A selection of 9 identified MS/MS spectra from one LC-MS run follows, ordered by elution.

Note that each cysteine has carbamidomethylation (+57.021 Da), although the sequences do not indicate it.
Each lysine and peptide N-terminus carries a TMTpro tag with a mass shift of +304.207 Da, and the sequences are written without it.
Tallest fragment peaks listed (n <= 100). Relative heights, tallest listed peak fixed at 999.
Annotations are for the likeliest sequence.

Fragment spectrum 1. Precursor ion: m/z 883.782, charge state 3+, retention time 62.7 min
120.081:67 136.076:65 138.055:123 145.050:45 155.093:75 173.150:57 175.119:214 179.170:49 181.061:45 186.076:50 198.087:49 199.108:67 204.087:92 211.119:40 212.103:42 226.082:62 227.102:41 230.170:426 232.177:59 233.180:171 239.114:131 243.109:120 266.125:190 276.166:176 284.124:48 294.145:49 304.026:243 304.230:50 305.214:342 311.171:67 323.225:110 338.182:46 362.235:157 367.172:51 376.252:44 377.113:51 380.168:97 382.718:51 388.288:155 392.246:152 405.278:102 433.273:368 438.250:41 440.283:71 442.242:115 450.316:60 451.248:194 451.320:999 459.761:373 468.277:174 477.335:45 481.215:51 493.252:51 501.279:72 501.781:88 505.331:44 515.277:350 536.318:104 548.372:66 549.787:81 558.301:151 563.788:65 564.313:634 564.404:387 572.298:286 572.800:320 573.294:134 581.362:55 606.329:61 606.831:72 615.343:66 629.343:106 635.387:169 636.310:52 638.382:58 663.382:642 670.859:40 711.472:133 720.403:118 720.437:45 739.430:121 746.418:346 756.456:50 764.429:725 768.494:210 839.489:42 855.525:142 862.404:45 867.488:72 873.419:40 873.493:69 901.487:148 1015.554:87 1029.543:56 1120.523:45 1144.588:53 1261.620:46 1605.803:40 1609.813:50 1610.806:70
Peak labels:
* 451.320 = y1
* 764.429 = b5
* 663.382 = b4
* 564.313 = b3
* 564.404 = y2
* 433.273 = b2
* 515.277 = b7^2
* 746.418 = b5-H2O
* 305.214 = cleaved tag
* 572.800 = b8^2+i
* 572.298 = b8^2
* 768.494 = y4
* 451.248 = b6^2
* 266.125 = int(HQ)
* 635.387 = a4
* 362.235 = b1
* 901.487 = b6
* 855.525 = y5
* 711.472 = y3
* 239.114 = int(TH)
* 243.109 = int(QN)
* 442.242 = b6-H2O^2
* 536.318 = a3
* 405.278 = a2
* 380.168 = int(HQN)
* 1015.554 = y6
* 873.493 = a6
* 120.081 = immonium F
* 563.788 = b8-NH3^2
* 1029.543 = b7
* 377.113 = int(M[Oxidation]ND)
* 367.172 = int(THQ)
* 481.215 = int(THQN)
* 493.252 = int(HQNI)
* 338.182 = int(VTH)
* 211.119 = int(TH-CO)
Best hit: GAMVTHQNIM[Oxidation]NDCSGFIK isolated at M+2
Confidence: 85%
Not ruled out: GAMVTHQN[Deamidated]IM[Oxidation]NDCSGFIK isolated at M+1 [5%]
The 1 Da shift has two readings: isotope or deamidation.
PTMs: oxidation on M10 | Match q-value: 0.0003 | Taxon: Rattus norvegicus | Stretches of unproven order: I9-D12

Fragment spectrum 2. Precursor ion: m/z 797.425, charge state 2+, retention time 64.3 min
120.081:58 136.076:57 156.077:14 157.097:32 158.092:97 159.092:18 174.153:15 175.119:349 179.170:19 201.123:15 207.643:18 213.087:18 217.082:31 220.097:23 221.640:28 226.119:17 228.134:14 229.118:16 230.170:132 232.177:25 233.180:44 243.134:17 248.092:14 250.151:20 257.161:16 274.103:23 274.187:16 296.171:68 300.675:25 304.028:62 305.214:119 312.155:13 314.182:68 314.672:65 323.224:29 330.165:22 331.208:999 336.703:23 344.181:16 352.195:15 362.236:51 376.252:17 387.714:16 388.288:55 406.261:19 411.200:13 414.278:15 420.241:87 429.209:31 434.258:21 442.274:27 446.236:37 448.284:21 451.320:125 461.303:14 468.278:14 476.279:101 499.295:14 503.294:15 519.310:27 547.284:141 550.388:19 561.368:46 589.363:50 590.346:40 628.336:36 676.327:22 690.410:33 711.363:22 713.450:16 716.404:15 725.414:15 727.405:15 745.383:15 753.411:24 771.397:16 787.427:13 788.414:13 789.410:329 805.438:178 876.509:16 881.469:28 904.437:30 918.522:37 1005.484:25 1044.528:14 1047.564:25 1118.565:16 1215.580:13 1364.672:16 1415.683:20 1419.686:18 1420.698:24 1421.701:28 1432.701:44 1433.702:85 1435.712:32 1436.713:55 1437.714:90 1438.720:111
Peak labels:
* 331.208 = y3
* 175.119 = y1
* 789.410 = y7
* 805.438 = b5
* 547.284 = y5
* 305.214 = cleaved tag
* 476.279 = b2
* 158.092 = y1-NH3
* 314.182 = y3-NH3
* 362.236 = b1
* 589.363 = b3
* 561.368 = a3
* 446.236 = y4
* 918.522 = b6
* 690.410 = b4
* 157.097 = int(GV)
* 429.209 = y4-NH3
* 217.082 = int(TD)
* 904.437 = y8
* 1047.564 = b7
* 1005.484 = y9
* 274.103 = int(TN[Deamidated]G)
* 330.165 = int(LTD)
* 676.327 = y6
* 448.284 = a2
* 243.134 = int(LE)
* 1118.565 = y10
* 274.187 = y2
* 229.118 = int(DL)
* 257.161 = y2-NH3
* 344.181 = int(LET)
* 771.397 = y7-H2O
* 201.123 = int(DL-CO)
* 228.134 = int(NL)
* 787.427 = b5-H2O
* 788.414 = prec-H2O^2
* 312.155 = int(LTD-H2O)
* 1215.580 = y11-NH3
Best hit: GNLTDLETN[Deamidated]GVR
Confidence: 99%
Not ruled out: none
PTMs: deamidation on N9 | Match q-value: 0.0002 | Taxon: Rattus norvegicus | Stretches of unproven order: none

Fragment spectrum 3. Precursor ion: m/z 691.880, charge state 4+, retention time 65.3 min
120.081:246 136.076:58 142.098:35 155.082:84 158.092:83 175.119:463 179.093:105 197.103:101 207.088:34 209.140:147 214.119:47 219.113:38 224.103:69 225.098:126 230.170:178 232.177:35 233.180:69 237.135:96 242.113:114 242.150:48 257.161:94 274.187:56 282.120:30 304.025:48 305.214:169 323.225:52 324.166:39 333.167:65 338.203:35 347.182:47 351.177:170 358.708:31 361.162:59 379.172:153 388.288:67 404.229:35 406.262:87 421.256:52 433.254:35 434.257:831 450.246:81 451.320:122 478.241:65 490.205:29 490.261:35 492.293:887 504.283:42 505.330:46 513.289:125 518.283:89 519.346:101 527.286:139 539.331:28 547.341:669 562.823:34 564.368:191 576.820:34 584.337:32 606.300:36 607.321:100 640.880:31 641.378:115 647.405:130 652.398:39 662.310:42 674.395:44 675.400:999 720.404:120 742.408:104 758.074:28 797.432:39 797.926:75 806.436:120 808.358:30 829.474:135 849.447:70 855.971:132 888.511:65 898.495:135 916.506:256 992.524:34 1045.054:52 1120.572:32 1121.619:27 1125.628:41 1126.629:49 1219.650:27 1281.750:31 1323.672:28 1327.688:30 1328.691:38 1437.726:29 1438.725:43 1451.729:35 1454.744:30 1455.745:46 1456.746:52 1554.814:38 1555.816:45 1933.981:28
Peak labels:
* 675.400 = b3
* 492.293 = y4
* 434.257 = b1
* 547.341 = b2
* 175.119 = y1
* 916.506 = b6
* 120.081 = immonium F
* 305.214 = cleaved tag
* 379.172 = int(PGSH)
* 209.140 = int(HV-CO)
* 527.286 = b7^2
* 829.474 = b5
* 898.495 = b6-H2O
* 855.971 = y12^2
* 647.405 = a3
* 225.098 = int(SH)
* 806.436 = y11^2
* 720.404 = y6
* 641.378 = y8^2
* 242.113 = int(PGS)
* 742.408 = y10^2
* 519.346 = a2
* 197.103 = int(SH-CO)
* 607.321 = y5
* 237.135 = int(HV)
* 257.161 = y2-NH3
* 518.283 = b7-H2O^2
* 406.262 = a1
* 155.082 = int(PG)
* 158.092 = y1-NH3
* 797.926 = y11-NH3^2
* 849.447 = y7
* 224.103 = int(PGS-H2O)
* 888.511 = a6
* 478.241 = int(PGSHV)
* 274.187 = y2
* 421.256 = y3
* 1045.054 = y16^2
* 242.150 = int(LQ)
* 324.166 = int(SHV)
* 797.432 = y11-H2O^2
* 219.113 = int(AF)
* 606.300 = int(PGSHVQ)
* 404.229 = y3-NH3
* 207.088 = int(SH-H2O)
* 576.820 = b8^2
* 1281.750 = y8
* 282.120 = int(GSH)
* 758.074 = b15^3
Best hit: ELQPGSHVQSDKEIDAFVR isolated at M+1
Confidence: 99%
Not ruled out: none
PTMs: only the fixed ones | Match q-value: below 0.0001 | Stretches of unproven order: P4-G5, S10-D11

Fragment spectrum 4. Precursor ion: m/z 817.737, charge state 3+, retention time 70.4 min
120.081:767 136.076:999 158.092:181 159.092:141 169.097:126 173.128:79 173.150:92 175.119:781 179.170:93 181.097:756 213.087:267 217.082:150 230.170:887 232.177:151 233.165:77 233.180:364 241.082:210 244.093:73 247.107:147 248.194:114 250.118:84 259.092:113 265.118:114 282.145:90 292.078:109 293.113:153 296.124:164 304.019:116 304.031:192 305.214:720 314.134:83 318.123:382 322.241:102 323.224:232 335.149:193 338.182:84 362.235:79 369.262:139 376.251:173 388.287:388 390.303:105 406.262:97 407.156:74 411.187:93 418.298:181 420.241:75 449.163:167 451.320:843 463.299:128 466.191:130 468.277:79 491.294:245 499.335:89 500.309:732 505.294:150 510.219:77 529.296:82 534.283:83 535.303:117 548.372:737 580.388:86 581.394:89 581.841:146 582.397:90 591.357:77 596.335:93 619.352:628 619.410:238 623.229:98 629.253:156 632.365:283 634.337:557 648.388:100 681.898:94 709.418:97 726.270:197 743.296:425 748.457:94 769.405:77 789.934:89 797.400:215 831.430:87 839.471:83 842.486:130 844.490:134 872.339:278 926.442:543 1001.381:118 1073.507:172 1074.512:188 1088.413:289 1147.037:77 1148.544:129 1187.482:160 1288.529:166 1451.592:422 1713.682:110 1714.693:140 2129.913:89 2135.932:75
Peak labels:
* 136.076 = immonium Y
* 175.119 = y1
* 120.081 = immonium F
* 500.309 = b3^2
* 305.214 = cleaved tag
* 743.296 = y5
* 1451.592 = y11
* 318.123 = y2-NH3
* 1088.413 = y8
* 632.365 = b5^2
* 872.339 = y6
* 726.270 = y5-NH3
* 335.149 = y2
* 158.092 = y1-NH3
* 449.163 = y3-NH3
* 1288.529 = y10
* 1187.482 = y9
* 629.253 = y4
* 581.841 = b4^2
* 1714.693 = y13+i
* 369.262 = b1^2
* 466.191 = y3
* 1001.381 = y7
* 1713.682 = y13
* 681.898 = b6^2
* 789.934 = b8^2
* 407.156 = int(ENY)
Best hit: KFDYTVSEENYMCR isolated at M+1
Confidence: 99%
Not ruled out: none
PTMs: only the fixed ones | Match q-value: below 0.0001 | Taxon: Rattus norvegicus | Stretches of unproven order: F2-D3

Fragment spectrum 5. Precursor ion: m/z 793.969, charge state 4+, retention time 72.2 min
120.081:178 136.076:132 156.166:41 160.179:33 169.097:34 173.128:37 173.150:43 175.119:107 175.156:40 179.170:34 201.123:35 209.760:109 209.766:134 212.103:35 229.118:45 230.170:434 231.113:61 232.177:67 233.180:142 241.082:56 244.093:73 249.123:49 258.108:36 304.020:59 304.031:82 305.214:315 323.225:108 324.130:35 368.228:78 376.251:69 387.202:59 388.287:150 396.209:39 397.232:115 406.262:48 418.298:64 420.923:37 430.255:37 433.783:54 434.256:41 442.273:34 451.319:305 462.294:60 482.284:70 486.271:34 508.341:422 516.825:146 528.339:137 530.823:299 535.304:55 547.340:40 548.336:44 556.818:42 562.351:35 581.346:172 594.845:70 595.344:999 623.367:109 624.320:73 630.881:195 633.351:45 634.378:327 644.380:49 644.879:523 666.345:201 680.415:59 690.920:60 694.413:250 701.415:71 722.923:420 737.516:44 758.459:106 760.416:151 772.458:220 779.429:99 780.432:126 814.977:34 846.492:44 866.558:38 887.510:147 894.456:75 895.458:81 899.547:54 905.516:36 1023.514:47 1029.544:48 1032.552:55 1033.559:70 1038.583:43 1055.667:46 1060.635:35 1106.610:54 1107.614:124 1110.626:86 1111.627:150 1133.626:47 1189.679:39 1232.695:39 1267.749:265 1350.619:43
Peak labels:
* 595.344 = b5^2
* 644.879 = b6^2
* 508.341 = y2
* 722.923 = b8^2
* 634.378 = y6^2
* 305.214 = cleaved tag
* 451.319 = y1
* 530.823 = b4^2
* 1267.749 = y6
* 694.413 = b7^2
* 772.458 = b9^2
* 120.081 = immonium F
* 760.416 = int(PDKD)
* 887.510 = b11-H2O^2
* 528.339 = y4^2
* 397.232 = b5^3
* 623.367 = y3
* 482.284 = b8^3
* 231.113 = int(FT-H2O)
* 462.294 = b3^2
* 690.920 = y7^2
* 433.783 = b2^2
* 249.123 = int(FT)
* 1055.667 = y4
* 229.118 = int(EV)
* 548.336 = int(DK)
* 737.516 = b1
* 1189.679 = b5
* 866.558 = b2
* 430.255 = b6^3
* 1060.635 = b4
* 201.123 = int(EV-CO)
* 324.130 = int(EGH)
* 814.977 = y9^2
Best hit: KEGHEVVGVFTIPDKDGK isolated at M+1
Confidence: 99%
Not ruled out: none
PTMs: only the fixed ones | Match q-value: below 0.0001 | Stretches of unproven order: F10-T11, P13-D14

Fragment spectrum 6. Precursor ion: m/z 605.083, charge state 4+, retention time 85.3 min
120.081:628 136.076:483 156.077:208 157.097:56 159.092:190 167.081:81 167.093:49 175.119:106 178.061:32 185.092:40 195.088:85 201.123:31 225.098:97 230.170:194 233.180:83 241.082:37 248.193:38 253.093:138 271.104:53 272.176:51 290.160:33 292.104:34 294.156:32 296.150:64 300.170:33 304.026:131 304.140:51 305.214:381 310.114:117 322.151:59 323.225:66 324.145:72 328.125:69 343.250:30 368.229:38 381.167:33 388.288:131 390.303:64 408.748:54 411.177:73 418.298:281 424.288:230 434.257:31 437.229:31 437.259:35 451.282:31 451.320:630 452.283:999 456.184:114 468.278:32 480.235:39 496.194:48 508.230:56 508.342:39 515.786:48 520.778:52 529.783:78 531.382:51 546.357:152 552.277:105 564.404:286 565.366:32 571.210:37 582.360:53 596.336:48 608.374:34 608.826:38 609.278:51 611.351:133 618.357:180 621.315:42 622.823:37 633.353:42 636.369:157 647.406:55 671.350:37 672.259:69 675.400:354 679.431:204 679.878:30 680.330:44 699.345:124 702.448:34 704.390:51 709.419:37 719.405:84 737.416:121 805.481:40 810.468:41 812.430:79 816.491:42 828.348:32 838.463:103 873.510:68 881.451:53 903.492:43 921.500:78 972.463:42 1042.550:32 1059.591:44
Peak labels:
* 452.283 = b1
* 451.320 = y1
* 120.081 = immonium F
* 305.214 = cleaved tag
* 564.404 = y2
* 424.288 = a1
* 679.431 = y3
* 159.092 = immonium W
* 618.357 = b3-H2O
* 636.369 = b3
* 253.093 = int(HD)
* 737.416 = b4
* 310.114 = int(GHD)
* 225.098 = int(SH)
* 195.088 = int(GH)
* 719.405 = b4-H2O
* 167.081 = int(PS-H2O)
* 921.500 = b6
* 529.783 = b7^2
* 411.177 = int(SHW)
* 324.145 = int(HW)
* 873.510 = y5
* 296.150 = int(HW-CO)
* 322.151 = int(PSH)
* 508.230 = int(PSHW)
* 157.097 = int(PS-CO)
* 408.748 = y4^2
* 520.778 = b7-H2O^2
* 304.140 = int(PSH-H2O)
* 272.176 = int(WL-CO)
* 167.093 = int(GH-CO)
* 496.194 = int(WGHD)
* 1059.591 = y6
* 903.492 = b6-H2O
* 621.315 = int(PSHWL)
* 816.491 = y4
* 185.092 = int(PS)
* 709.419 = a4
* 622.823 = b8^2
* 437.259 = y5^2
* 608.374 = a3
* 381.167 = int(WGH)
* 300.170 = int(WL)
* 437.229 = int(HWL)
* 679.878 = y8^2
Best hit: FPSTPSHWLWGHDLK isolated at M+1
Confidence: 99%
Not ruled out: none
PTMs: only the fixed ones | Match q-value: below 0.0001 | Stretches of unproven order: P2-S3, P5-S6

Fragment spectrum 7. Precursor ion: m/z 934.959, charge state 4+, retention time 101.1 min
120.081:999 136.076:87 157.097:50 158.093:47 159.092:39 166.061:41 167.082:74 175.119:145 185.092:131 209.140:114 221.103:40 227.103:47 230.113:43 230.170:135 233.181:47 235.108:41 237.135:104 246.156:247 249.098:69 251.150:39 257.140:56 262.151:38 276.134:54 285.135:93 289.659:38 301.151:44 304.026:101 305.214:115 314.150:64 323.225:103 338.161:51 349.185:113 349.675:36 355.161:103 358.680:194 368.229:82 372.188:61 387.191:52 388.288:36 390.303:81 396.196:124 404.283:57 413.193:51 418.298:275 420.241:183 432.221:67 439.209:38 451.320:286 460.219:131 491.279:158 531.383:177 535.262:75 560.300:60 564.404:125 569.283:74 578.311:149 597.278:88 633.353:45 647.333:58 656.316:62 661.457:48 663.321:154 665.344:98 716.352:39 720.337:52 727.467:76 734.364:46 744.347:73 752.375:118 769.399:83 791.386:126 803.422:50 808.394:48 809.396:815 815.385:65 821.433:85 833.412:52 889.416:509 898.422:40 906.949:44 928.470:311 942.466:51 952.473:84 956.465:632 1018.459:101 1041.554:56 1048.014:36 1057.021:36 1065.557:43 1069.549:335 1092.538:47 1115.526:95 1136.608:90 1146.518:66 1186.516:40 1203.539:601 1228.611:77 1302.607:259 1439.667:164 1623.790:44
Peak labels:
* 120.081 = immonium F
* 809.396 = b6
* 956.465 = b7
* 1203.539 = y10
* 889.416 = y7
* 1069.549 = b8
* 928.470 = a7
* 1302.607 = y11
* 420.241 = b1
* 1439.667 = y12
* 491.279 = b2
* 663.321 = y5
* 578.311 = b3
* 175.119 = y1
* 460.219 = int(PSFQ)
* 185.092 = int(PS)
* 791.386 = b6-H2O
* 752.375 = b5
* 305.214 = cleaved tag
* 209.140 = int(HV-CO)
* 349.185 = y3
* 237.135 = int(HV)
* 355.161 = int(QEP)
* 1018.459 = y8
* 665.344 = b4
* 285.135 = int(HF)
* 597.278 = int(PSFQH)
* 535.262 = y4
* 167.082 = int(PS-H2O)
* 744.347 = int(PSFQHF)
* 1146.518 = y9
* 372.188 = int(ATQA)
* 560.300 = b3-H2O
* 647.333 = b4-H2O
* 257.140 = int(HF-CO)
* 1041.554 = a8
* 276.134 = int(FQ)
* 833.412 = b13^2
* 720.337 = y12^2
* 413.193 = int(FQH)
* 942.466 = b15^2
* 157.097 = int(VG)
* 158.093 = y1-NH3
* 227.103 = int(EP)
* 1092.538 = b18^2
* 734.364 = b5-H2O
* 1623.790 = y14
* 301.151 = int(ATQ)
* 906.949 = b14^2
* 230.113 = int(TQ)
* 235.108 = int(SF)
* 1186.516 = y10-NH3
* 159.092 = immonium W
* 251.150 = int(IH)
* 262.151 = y2
* 1057.021 = b17^2
* 1048.014 = b17-H2O^2
Best hit: DASSSGFLPSFQHFATQAIHVGQEPEQWSSR isolated at M+1
Confidence: 99%
Not ruled out: none
PTMs: only the fixed ones | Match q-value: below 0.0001 | Taxon: Rattus norvegicus | Stretches of unproven order: P9-H13, T16-Q17, P25-E26

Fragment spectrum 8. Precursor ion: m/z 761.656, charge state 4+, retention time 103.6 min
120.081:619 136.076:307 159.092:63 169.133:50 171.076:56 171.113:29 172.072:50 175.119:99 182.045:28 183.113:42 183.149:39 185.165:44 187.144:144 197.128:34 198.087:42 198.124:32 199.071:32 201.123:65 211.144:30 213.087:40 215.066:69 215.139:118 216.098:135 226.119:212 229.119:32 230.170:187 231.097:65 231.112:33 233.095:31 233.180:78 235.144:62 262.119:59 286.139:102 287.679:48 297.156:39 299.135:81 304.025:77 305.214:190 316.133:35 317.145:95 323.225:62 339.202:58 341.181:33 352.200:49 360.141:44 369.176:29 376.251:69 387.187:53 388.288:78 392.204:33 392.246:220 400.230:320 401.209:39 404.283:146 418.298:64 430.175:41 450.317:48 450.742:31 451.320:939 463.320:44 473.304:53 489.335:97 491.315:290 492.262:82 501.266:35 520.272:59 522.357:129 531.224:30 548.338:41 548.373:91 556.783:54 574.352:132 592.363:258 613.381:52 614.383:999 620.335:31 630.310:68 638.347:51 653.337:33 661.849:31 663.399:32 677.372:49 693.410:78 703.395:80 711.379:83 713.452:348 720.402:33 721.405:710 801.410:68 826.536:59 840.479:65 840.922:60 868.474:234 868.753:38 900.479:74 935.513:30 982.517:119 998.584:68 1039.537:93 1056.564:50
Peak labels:
* 614.383 = y2
* 451.320 = y1
* 721.405 = b4
* 120.081 = immonium F
* 713.452 = y3
* 136.076 = immonium Y
* 491.315 = b2
* 592.363 = b3
* 868.474 = b5
* 392.246 = b1
* 305.214 = cleaved tag
* 187.144 = int(TI-CO)
* 216.098 = int(TN)
* 574.352 = b3-H2O
* 982.517 = b6
* 215.139 = int(TI)
* 286.139 = int(LGD)
* 317.145 = int(TNT)
* 1039.537 = b7
* 299.135 = int(TNT-H2O)
* 703.395 = b4-H2O
* 693.410 = a4
* 998.584 = y6
* 201.123 = int(VT)
* 840.479 = a5
* 231.097 = int(TE)
* 262.119 = int(FN)
* 826.536 = y4
* 387.187 = int(GDTI)
* 473.304 = b2-H2O
* 172.072 = int(NG)
* 463.320 = a2
* 183.113 = int(VT-H2O)
* 198.087 = int(TN-H2O)
* 213.087 = int(TE-H2O)
* 197.128 = int(TI-H2O)
* 229.119 = int(DI)
* 171.113 = int(LG)
Best hit: SVTEFNGDTITNTM[Oxidation]TLGDIVYK
Confidence: 90%
Not ruled out: none
PTMs: oxidation on M14 | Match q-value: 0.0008 | Taxon: Rattus norvegicus | Stretches of unproven order: D8-L16, G17-D18

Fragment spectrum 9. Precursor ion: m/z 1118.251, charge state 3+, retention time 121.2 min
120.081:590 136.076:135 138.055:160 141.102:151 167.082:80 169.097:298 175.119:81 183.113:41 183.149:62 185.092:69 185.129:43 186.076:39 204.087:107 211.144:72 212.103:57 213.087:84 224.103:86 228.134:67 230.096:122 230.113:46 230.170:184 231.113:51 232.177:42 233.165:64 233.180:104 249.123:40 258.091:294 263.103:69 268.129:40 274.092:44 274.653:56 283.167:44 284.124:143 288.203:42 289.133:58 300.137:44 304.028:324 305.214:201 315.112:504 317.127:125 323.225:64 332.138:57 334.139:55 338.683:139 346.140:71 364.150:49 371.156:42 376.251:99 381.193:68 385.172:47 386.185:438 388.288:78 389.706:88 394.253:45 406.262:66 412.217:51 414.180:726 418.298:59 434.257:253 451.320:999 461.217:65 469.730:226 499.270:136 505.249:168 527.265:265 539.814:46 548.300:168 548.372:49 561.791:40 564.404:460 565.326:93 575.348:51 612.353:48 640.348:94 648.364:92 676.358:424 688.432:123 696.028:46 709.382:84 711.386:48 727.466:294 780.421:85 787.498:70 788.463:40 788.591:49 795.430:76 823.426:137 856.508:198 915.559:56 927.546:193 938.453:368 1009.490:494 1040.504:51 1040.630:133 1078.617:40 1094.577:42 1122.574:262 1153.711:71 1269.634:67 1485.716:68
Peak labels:
* 451.320 = y1
* 414.180 = int(PCGV)
* 120.081 = immonium F
* 315.112 = int(PCG)
* 1009.490 = b6
* 564.404 = y2
* 676.358 = b3
* 938.453 = b5
* 727.466 = y3
* 527.265 = int(PCGVI)
* 1122.574 = b7
* 434.257 = b1
* 305.214 = cleaved tag
* 856.508 = y4
* 927.546 = y5
* 548.300 = b2
* 284.124 = int(DPA)
* 823.426 = b4
* 136.076 = immonium Y
* 1040.630 = y6
* 317.127 = int(CGV)
* 640.348 = int(PCGVIL)
* 648.364 = a3
* 795.430 = a4
* 346.140 = int(FTD-H2O)
* 1153.711 = y7
* 1485.716 = b10
* 1269.634 = b8
* 406.262 = a1
* 334.139 = int(FDA)
* 364.150 = int(FTD)
* 385.172 = int(TDPA)
* 300.137 = int(PAM)
* 1094.577 = a7
Best hit: ENQFDALFTDPAMPCGVILAEYLK isolated at M+2
Confidence: 99%
Not ruled out: none
PTMs: only the fixed ones | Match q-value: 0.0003 | Stretches of unproven order: T9-D10, P11-V17

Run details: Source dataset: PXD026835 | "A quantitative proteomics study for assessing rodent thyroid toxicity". The sample originates from Rattus norvegicus. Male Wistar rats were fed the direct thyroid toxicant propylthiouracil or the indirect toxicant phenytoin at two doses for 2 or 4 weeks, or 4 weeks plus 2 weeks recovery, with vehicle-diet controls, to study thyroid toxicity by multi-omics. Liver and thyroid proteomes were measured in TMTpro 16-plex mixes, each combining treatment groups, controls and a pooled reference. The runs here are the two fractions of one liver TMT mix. The sample: strain: Wistar (RjHan:WI), male; material: liver; fraction: 2. Digestion was done with trypsin. Fragmentation: HCD; instrument: Q Exactive HF.